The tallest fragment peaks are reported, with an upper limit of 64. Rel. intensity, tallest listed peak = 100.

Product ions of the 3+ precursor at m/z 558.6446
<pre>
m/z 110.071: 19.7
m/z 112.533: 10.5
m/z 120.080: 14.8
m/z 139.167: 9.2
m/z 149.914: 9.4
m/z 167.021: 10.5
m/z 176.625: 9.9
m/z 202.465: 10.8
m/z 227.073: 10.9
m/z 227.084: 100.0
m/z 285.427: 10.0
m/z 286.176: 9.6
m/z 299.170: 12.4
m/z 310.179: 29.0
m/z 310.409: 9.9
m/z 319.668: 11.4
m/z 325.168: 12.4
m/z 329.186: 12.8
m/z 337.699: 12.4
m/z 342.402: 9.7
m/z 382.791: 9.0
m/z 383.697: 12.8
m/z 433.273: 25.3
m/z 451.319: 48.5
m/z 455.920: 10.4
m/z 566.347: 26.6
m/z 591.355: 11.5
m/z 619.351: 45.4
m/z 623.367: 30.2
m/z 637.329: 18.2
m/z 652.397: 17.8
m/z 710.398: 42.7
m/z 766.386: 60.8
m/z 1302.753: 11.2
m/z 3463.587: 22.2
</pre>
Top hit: (tmtpro)-AGWM(ox)VVSGDK(tmtpro)
P(correct): 99%
Modified residues: a TMTpro tag on the N-terminus, oxidation on M4 and a TMTpro tag on K10; Molecular formula: C62[13C]14H122N14[15N]4O21S; Theoretical neutral mass: 1672.9104 Da; Error: +1.0 ppm; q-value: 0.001; Observed mass: 1672.912 Da; Order not fixed by the main ion series: A1-G2
Ion assignments: {"451.319": "y1", "566.347": "y2", "623.367": "y3", "710.398": "y4", "433.273": "b2", "619.351": "b3", "766.386": "b4", "591.355": "a3", "286.176": "internal-VVS"}

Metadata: The proteins were cleaved with trypsin. Run on Orbitrap Exploris 480. The peak lists were processed by MaxQuant, which moves fragments of known charge to their 1+ m/z.